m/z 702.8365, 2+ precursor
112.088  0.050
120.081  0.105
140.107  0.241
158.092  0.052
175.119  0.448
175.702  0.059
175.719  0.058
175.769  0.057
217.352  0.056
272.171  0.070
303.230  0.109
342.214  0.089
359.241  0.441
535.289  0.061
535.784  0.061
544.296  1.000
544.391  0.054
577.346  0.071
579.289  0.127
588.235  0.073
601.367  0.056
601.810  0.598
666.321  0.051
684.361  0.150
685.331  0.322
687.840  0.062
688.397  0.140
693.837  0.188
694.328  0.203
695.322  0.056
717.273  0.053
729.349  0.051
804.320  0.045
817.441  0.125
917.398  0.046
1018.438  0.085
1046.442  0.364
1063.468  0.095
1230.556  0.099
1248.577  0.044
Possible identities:
1. SDDNRESLEK(prop)R (90%)
PTMs: propionylation on K10
Chemical formula: C55H93N19O24
Calculated mass: 1403.6641 Da
Share of listed intensity explained: 70%
Bond coverage: 8 of 10
Measured neutral mass: 1403.658 Da
Stretches of unproven order: S1-D2, N4-R5
Assignments: 544.296 = y8++, 601.810 = y9++, 175.119 = y1, 359.241 = y2, 1046.442 = b9, 694.328 = p-NH3++, 693.837 = p-H2O++, 688.397 = y5, 817.441 = y6, 1230.556 = b10, 342.214 = y2-NH3, 1018.438 = a9, 588.235 = b5, 535.289 = y8-H2O++, 535.784 = y8-NH3++, 601.367 = y4, 717.273 = b6, 158.092 = y1-NH3, 112.088 = imm(R-NH3), 917.398 = b8, 804.320 = b7

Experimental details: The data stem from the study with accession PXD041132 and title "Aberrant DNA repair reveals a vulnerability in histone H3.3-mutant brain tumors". Sampled organism(s): Homo sapiens. Sample details: strain: U2OS; material: cells (histone gel bands from total extract). Digestion of the proteins employed trypsin. The instrument in this experiment was Q Exactive HF; ions were fragmented by HCD.